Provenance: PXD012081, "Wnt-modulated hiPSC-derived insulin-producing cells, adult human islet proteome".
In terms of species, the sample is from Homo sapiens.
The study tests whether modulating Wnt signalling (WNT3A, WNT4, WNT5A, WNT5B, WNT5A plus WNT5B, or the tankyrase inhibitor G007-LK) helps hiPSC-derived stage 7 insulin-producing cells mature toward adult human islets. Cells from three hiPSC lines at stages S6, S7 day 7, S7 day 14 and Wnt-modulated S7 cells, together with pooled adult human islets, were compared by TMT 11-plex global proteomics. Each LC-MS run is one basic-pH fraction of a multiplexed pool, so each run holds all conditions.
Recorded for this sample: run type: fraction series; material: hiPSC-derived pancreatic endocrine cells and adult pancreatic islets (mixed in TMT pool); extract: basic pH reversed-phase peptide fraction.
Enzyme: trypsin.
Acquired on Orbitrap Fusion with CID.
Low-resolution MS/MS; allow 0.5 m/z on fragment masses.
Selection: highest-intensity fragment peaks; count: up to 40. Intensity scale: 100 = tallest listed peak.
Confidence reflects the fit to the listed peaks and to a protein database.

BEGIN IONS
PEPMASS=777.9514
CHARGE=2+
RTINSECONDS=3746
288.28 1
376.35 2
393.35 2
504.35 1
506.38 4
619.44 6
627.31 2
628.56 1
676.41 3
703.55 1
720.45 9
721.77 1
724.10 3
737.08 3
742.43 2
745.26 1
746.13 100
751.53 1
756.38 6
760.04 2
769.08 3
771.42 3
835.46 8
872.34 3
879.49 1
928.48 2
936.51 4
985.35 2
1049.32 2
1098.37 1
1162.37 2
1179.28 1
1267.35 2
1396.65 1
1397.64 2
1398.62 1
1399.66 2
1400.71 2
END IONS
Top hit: (tmt)-YLLTPSM(ox)QK(tmt) - 99%
Chemical formula: C65[13C]8H121N13[15N]2O19S
Calculated mass: 1553.8893 Da
Precursor error: -0.7 ppm
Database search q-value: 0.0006
Protein: Proteasome assembly chaperone 2 (PSMG2, Q969U7)
Order not shown by the fragments: P5-M7
Matched peaks:
  376.35 y1+
  393.35 b1+
  504.35 y2+
  506.38 b2+
  619.44 b3+
  720.45 b4+
  769.08 parent-H2O++
  835.46 y5+
  936.51 y6+